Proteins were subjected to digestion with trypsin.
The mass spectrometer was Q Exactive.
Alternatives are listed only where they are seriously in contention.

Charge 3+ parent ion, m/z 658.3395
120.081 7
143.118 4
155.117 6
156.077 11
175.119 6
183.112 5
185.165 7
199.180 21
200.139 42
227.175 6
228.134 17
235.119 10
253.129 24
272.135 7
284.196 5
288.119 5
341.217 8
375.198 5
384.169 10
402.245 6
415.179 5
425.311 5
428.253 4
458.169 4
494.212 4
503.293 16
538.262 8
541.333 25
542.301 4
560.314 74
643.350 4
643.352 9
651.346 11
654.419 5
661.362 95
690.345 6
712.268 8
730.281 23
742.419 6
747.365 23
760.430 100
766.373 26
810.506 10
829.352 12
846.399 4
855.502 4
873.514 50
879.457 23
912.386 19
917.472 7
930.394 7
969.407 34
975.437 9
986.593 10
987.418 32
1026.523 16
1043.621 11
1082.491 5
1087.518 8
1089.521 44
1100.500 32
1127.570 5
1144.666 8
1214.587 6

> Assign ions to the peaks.
175.119 = y1 +R, 402.245 = y3 +IN, 503.293 = y4 +T, 560.314 = y5 +G, 661.362 = y6 +T, 760.430 = y7 +V, 873.514 = y8 +I, 986.593 = y9 +I, 1043.621 = y10 +G, 1144.666 = y11 +T, 458.169 = b4, 730.281 = b7 +GSQ, 829.352 = b8 +V, 930.394 = b9 +T, 987.418 = b10 +G, 1100.500 = b11 +I, 272.135 = y2-NH3, 542.301 = y5-H2O, 643.352 = y6-H2O, 742.419 = y7-H2O, 855.502 = y8-H2O, 428.253 = y8-H2O 2+, 712.268 = b7-H2O, 912.386 = b9-H2O, 969.407 = b10-H2O, 1082.491 = b11-H2O, 199.180 = int II-CO, 200.139 = int QV-CO, 227.175 = int II, 228.134 = int QV, 284.196 = int GII

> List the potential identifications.
NPMDGSQVTGIIVTGTINR
Assignment confidence: confident
Other candidates: none found
Another precursor seems to contribute: TSTFLDIYAER (2+, m/z 658.33): 375.198 = y3, 538.262 = y4, 651.346 = y5, 766.373 = y6, 879.457 = y7, 1026.523 = y8, 1127.570 = y9